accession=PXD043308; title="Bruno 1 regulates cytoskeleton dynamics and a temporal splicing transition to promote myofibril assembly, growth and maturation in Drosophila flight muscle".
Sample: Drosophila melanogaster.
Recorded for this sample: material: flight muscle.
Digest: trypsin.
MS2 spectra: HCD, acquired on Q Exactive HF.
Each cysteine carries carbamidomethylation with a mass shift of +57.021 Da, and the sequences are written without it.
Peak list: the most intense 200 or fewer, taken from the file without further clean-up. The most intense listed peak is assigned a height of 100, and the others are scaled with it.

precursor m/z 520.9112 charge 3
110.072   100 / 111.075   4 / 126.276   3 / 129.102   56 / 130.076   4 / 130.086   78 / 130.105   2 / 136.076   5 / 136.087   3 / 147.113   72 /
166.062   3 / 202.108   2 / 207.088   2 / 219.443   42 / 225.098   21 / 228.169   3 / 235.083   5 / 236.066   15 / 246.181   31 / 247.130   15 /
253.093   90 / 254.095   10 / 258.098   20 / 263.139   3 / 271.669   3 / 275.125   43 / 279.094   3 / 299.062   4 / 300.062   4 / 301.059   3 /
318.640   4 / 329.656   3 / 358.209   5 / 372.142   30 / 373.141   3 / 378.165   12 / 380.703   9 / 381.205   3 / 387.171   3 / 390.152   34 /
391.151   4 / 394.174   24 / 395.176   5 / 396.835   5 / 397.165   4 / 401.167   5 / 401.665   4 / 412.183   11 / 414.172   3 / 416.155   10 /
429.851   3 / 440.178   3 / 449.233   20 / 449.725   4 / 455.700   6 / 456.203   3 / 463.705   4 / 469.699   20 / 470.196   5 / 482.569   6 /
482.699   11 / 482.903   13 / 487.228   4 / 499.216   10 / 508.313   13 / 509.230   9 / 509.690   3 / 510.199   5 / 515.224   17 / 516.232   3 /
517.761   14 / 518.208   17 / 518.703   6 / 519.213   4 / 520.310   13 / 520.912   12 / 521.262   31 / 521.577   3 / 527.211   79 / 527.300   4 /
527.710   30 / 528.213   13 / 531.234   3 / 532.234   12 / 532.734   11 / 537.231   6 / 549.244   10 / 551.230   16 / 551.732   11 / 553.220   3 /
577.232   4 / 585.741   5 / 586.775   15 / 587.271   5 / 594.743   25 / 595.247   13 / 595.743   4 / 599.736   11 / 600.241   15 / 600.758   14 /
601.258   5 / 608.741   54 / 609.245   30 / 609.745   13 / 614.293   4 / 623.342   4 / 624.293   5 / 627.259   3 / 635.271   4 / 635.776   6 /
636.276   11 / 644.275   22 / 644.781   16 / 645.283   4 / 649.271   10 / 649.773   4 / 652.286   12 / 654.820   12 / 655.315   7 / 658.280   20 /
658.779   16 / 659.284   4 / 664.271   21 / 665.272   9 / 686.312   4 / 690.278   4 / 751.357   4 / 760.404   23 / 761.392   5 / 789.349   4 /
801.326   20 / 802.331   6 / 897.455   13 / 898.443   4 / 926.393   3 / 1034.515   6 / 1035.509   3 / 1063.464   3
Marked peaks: y1 +K (147.113), y2 +V (246.181), y4 +YV (508.313), y5 +D (623.342), y6 +H (760.404), y6^2 (380.703), y7 +H (897.455), y7^2 (449.233), y8 +H (1034.515), y8^2 (517.761), y10^2 +HH (654.820), y11^3 +H (482.569), b2 +DH (253.093), b3 +H (390.152), b4 +H (527.211), b5 +H (664.271), b6 +H (801.326), b6^2 (401.167), b7^2 +H (469.699), b9^2 +DY (608.741), b10^2 +V (658.280), y1-18 (129.102), y1-17 (130.086), y2-18 (228.169), b2-18 (235.083), b3-18 (372.142), b8-18^2 (518.208), b9-18^2 (599.736), b10-18^2 (649.271), a2 (225.098), a4 (499.216), a5 (636.276), precursor^3 (520.912), int(HH-28) (247.130), int(YV) (263.139), int(HH) (275.125), int(DYV) (378.165), int(HHH) (412.183), int(HDY) (416.155), int(HDYV) (515.224), int(HHHH) (549.244), H immonium (110.072), Y immonium (136.076), H immonium+i (111.075), y1-18+i (130.105), b2+i (254.095), y6^2+i (381.205), b3+i (391.151), b6^2+i (401.665), int(HDYV)+i (516.232), b4+i (528.213), b9-18^2+i (600.241), b9^2+i (609.245), b9^2+2i (609.745), b10-18^2+i (649.773), y10^2+i (655.315), b10^2+i (658.779), b10^2+2i (659.284), b5+i (665.272), b6+i (802.331)
Sequence: DHHHHHHDYVVK (0.99)
Modifications: none
Elemental formula: C69H93N25O18
Calculated monoisotopic mass: 1559.7130 Da
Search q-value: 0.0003
Source protein: General odorant-binding protein 99b (Obp99b, Q9VAI6)
Organism: Drosophila melanogaster